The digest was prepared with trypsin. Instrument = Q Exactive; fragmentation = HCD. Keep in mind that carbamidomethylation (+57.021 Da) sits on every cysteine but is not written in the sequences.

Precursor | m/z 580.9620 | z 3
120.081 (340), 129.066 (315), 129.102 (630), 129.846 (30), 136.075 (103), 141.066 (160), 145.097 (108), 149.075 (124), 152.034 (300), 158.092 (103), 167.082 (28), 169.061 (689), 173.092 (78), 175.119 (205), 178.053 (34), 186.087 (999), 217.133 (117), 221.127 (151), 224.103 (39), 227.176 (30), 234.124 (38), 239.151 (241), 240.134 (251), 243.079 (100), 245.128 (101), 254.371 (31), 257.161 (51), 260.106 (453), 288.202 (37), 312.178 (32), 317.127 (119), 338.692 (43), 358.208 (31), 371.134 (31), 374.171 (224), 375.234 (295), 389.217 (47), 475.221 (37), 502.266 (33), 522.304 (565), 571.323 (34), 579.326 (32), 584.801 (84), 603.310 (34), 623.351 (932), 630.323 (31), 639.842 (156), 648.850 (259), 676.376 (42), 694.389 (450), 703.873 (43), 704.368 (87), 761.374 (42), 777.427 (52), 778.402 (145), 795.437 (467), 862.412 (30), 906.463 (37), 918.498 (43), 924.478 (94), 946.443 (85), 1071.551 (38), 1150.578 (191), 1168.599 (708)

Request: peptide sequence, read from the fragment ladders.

Since the precursor at m/z 580.9620 has charge 3+, its neutral mass is 1739.864 Da.

In the y series, reading runs from the C-terminus and begins at water plus a proton (19.018):
y1 175.119: +156.101 = R
y2 288.202: +113.083 = L/I
y3 375.234: +87.032 = S
y4 522.304: +147.070 = F
y5 623.351: +101.047 = T
y6 694.389: +71.038 = A
y7 795.437: +101.048 = T
y8 924.478: +129.041 = E
y9 1071.551: +147.073 = F
y10 1168.599: +97.048 = P
From the last y ion up to MH+: 572.27 = an unresolved gap

The b ions, taken from the N-terminus, build up from a proton (1.007):
b2 186.087: +185.080 = a gap (could be A + N, or G + Q, in either order)
b3 317.127: +131.040 = M
b ion 946.443: +629.316 = an unresolved gap

Given the precursor mass, the b ion at 317.127 and the y ion at 1168.599 break bonds that are 256.15 apart: a gap (could be K + Q, in either order)

These singly charged ions give only part of the sequence: <185.080>M<256.15>PFETATFSLR. L stands for leucine or isoleucine, which have the same mass.

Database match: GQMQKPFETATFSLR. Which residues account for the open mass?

GQ accounts for the 185.080 gap (calc. 185.080).
QK accounts for the 256.15 gap (calc. 256.154).
Peptide mass: 1739.866 Da (calculated).

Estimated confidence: very strong, 99%
Fragment assignments:
175.119  y1
288.202  y2
375.234  y3
522.304  y4
623.351  y5
312.178  y5²⁺
694.389  y6
795.437  y7
924.478  y8
1071.551  y9
1168.599  y10
584.801  y10²⁺
648.850  y11²⁺
778.402  y13²⁺
186.087  b2
317.127  b3
946.443  b8
358.208  y3-NH3
676.376  y6-H2O
338.692  y6-H2O²⁺
777.427  y7-H2O
389.217  y7-H2O²⁺
906.463  y8-H2O
1150.578  y10-H2O
639.842  y11-H2O²⁺
703.873  y12-H2O²⁺
704.368  y12-NH3²⁺
169.061  b2-NH3
158.092  a2
145.097  internal TA-CO
173.092  internal TA
217.133  internal PF-CO
245.128  internal PF
257.161  internal QK
260.106  internal QM
374.171  internal PFE
475.221  internal PFET
502.266  internal KPFE
120.081  immonium F